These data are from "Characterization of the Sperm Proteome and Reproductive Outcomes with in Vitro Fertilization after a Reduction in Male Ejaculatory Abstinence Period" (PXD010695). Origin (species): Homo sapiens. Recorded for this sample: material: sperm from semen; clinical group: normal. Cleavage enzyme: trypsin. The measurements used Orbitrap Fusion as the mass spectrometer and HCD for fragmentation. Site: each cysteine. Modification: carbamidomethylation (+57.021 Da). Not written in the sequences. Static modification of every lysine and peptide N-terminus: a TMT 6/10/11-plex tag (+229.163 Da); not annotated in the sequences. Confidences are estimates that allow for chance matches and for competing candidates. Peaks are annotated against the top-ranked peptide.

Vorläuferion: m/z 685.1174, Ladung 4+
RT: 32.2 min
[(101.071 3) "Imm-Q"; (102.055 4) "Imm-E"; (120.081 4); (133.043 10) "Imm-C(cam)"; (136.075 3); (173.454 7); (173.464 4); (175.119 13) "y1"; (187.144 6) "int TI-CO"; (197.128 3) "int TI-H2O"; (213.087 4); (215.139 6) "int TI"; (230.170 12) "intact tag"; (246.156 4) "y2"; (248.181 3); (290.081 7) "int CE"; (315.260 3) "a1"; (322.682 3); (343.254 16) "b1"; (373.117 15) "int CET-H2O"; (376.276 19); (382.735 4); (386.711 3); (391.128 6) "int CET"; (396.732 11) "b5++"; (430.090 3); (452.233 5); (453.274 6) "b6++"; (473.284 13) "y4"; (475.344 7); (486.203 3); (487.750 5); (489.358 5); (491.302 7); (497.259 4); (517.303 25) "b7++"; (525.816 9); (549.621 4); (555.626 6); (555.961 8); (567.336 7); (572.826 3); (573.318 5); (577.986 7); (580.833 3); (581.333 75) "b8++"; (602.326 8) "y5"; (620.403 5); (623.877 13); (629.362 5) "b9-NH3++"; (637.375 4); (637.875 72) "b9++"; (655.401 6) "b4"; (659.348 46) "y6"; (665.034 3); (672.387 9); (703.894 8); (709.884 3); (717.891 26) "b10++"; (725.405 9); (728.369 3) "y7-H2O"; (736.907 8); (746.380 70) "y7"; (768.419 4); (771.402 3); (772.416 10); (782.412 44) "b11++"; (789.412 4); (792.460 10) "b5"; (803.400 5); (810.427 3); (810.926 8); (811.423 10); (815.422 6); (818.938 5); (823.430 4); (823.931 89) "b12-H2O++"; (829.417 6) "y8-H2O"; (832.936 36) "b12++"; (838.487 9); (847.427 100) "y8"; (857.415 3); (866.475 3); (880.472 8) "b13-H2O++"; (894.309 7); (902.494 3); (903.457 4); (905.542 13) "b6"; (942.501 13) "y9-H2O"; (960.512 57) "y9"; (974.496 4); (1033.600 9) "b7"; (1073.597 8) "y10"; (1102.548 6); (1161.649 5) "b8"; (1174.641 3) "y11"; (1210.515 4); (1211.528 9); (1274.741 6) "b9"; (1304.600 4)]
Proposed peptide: IPQSHIQQICETILTSGENLAR [firm]
Calculated mass: 2736.4432 Da
Error: -1.0 ppm
Bond coverage: 18 of 21
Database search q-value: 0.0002
Taxon: Homo sapiens
Measured neutral mass: 2736.440 Da